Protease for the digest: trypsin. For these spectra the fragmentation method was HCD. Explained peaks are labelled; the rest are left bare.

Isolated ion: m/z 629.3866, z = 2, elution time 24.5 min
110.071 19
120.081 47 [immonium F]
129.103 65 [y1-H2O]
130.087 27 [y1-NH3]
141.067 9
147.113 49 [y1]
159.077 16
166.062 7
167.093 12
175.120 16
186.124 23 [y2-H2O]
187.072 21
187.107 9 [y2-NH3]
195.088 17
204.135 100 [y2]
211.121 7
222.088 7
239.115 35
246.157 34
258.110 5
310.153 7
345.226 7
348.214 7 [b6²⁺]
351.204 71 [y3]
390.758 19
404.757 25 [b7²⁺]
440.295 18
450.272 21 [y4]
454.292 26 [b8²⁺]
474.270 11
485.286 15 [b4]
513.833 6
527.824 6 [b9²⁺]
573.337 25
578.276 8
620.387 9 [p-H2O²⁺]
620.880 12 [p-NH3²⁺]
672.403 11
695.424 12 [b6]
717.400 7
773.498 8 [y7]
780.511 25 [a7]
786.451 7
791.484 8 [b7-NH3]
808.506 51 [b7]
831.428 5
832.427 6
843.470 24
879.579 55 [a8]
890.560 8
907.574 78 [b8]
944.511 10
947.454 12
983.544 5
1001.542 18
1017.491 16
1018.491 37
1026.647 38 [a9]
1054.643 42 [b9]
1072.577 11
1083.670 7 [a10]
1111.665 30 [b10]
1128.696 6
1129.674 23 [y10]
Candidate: KAERPLIVFGK
Certainty: almost certain
Modifications: none
Calculated mass: 1256.7605 Da
Matched intensity: 64%
Apparently also in the isolation window: GEAGTGNVVEAVR (2+, m/z 629.82): y1 175.12, b2 187.07, b3 258.11, y3 345.23, y4 474.27, y5 573.34, y6 672.40, y7 786.45, y8 843.47, y10 1001.54, y11 1072.58